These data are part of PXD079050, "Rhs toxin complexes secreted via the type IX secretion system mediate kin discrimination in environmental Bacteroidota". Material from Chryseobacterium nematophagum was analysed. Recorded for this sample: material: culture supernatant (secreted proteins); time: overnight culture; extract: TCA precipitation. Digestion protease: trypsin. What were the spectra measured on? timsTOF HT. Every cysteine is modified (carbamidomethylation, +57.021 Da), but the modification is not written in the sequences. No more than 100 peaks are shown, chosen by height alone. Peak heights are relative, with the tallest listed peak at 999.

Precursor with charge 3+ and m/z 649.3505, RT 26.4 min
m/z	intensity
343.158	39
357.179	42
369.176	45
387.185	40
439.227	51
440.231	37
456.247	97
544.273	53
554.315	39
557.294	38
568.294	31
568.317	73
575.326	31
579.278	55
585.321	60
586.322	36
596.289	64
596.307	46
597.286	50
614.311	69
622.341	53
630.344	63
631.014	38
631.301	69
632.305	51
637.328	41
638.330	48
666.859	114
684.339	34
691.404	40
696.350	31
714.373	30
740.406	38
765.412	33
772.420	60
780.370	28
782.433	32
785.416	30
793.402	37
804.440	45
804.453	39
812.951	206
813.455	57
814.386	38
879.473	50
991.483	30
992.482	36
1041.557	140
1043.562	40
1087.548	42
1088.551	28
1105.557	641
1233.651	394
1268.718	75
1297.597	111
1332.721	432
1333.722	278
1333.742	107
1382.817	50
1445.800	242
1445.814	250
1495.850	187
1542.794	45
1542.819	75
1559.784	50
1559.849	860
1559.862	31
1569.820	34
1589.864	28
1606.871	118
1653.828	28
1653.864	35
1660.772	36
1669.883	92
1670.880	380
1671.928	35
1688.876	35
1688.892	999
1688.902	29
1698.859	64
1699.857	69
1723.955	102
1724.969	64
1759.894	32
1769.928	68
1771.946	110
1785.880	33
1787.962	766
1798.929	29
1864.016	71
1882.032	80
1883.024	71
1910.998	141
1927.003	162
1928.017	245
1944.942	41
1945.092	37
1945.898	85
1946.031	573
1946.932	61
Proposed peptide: GTVENLVKPENKEM(ox)LTK
ID confidence: high, 99%
Next best: none
PTMs: oxidation on M14 | Chemical formula: C83H144N22O29S | Calculated monoisotopic mass: 1945.0190 Da | Precursor mass error: +5.5 ppm | Backbone bonds with an ion: 13 of 16 | Residues the ladder does not order: P9-E10, E13-M14, T16-K17
Assignments:
357.179: internal-ENL
369.176: b4-H2O
387.185: b4
456.247: internal-VENL
544.273: y9-H2O++
586.322: a6
596.307: b6-H2O
614.311: b6
630.344: y16+++
637.328: y5
666.859: y11++
696.350: b7-NH3
765.412: y6
793.402: b14++
879.473: y7
991.483: y8-NH3
992.482: y8-NH3 isotope
1041.557: y9-CH4SO
1087.548: y9-H2O
1088.551: y9-H2O isotope
1105.557: y9
1233.651: y10
1268.718: y11-CH4SO
1332.721: y11
1333.722: y11 isotope
1445.800: y12
1495.850: y13-CH4SO
1542.819: y13-NH3
1559.849: y13
1670.880: y14-H2O
1688.892: y14
1698.859: b15
1699.857: b15 isotope
1723.955: y15-CH4SO
1724.969: y15-CH4SO isotope
1769.928: y15-H2O
1787.962: y15
1946.031: parent